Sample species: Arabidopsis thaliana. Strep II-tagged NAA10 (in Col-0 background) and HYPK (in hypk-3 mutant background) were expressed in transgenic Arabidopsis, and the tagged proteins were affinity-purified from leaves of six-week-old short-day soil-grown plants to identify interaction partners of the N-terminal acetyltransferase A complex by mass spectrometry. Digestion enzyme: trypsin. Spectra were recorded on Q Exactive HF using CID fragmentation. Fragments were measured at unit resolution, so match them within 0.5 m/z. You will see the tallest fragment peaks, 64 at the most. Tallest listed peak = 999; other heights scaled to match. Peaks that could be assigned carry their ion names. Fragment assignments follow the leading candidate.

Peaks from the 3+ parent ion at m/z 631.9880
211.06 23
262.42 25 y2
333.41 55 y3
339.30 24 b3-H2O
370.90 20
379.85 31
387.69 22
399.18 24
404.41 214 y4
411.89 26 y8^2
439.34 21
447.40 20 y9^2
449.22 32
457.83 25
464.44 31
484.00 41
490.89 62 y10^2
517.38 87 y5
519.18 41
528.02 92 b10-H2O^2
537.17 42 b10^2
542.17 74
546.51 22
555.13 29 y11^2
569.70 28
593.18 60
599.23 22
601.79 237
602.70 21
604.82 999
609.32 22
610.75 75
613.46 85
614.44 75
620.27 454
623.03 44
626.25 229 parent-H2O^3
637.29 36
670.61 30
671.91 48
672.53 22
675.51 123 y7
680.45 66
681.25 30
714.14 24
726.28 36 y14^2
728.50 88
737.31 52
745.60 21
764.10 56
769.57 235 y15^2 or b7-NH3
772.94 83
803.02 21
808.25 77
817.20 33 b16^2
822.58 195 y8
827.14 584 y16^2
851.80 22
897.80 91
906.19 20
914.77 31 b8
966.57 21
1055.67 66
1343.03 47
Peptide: QLDSSRVQSAM[Oxidation]ASIAASR (99%)
Modified residues: oxidation on M11
Molecular formula: C75H132N26O29S
Theoretical neutral mass: 1892.9374 Da
Share of listed intensity explained: 38%
Bonds covered: 11 of 17
Taxon: Arabidopsis thaliana
Residues the ladder does not order: Q1-L2, D3-S4, S5-V7, A12-S13, S17-R18